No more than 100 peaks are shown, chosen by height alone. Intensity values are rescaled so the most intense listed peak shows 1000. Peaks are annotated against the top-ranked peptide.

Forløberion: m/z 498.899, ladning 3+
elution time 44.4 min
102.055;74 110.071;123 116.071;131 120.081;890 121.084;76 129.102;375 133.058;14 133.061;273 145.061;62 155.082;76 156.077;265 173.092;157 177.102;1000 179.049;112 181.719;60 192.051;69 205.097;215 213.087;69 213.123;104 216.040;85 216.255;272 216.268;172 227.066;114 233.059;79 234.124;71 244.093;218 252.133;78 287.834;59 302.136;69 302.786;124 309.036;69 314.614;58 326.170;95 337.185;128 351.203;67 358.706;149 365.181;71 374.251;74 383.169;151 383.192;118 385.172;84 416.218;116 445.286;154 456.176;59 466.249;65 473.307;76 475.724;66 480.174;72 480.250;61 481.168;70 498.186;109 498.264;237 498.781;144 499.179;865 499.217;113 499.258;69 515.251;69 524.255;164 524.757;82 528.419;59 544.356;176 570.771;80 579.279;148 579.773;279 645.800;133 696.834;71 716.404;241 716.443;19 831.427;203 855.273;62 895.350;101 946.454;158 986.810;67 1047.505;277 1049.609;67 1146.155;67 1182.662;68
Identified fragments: no assignments
Assignment: no confident match
Measured neutral mass: 1493.675 Da

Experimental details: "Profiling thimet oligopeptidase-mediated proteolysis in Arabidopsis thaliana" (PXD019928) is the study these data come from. The sample derives from Arabidopsis thaliana. Sample details: strain: Col-0; material: leaf (rosette); time: 6 weeks; extract: TCA/acetone extract, SCX peptide enrichment. Proteolysis was carried out with trypsin. The experiment used Q Exactive HF-X as its mass spectrometer.